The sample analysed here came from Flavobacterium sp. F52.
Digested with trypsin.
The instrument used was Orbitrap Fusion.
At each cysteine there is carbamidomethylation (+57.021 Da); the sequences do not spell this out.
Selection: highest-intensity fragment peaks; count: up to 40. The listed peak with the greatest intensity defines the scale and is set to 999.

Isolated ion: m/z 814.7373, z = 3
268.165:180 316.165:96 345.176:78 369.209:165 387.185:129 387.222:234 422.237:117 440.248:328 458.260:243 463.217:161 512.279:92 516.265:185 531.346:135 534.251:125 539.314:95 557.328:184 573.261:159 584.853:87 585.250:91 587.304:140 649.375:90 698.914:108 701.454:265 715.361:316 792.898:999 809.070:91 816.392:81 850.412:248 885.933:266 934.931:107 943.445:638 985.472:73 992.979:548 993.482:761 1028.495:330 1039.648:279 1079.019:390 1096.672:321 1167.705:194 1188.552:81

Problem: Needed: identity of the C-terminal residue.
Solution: Arginine, symbol R.

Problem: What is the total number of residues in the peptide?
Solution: The peptide has 23 residues.

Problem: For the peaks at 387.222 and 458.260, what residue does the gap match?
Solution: It works out to 71.038, which fits alanine (A) (residue mass 71.037).

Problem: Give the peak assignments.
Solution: 516.27 y4+; 587.30 y5+ +A; 715.36 y6+ +Q; 1188.55 y10+; 792.90 y14++; 850.41 y15++ +D; 885.93 y16++ +A; 943.45 y17++ +D; 992.98 y18++ +V; 1028.50 y19++ +A; 1079.02 y20++ +T; 387.22 b4+; 458.26 b5+ +A; 557.33 b6+ +V; 934.93 y17-NH3++; 268.17 b3-H2O+; 369.21 b4-H2O+; 440.25 b5-H2O+; 539.31 b6-H2O+; 809.07 precursor-NH3+++; 387.19 internal TAVD; 993.48 y18++ iso1

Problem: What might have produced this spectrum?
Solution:
  ATITAVDADPSVLNEMVQAFHGR, 99%
Apparently also in the isolation window: FSVEAGPQLGILLSAK (2+), giving 463.22 b4+; 531.35 y5+; 534.25 b5+; 701.45 y7+; 1039.65 y10+; 1096.67 y11+; 1167.71 y12+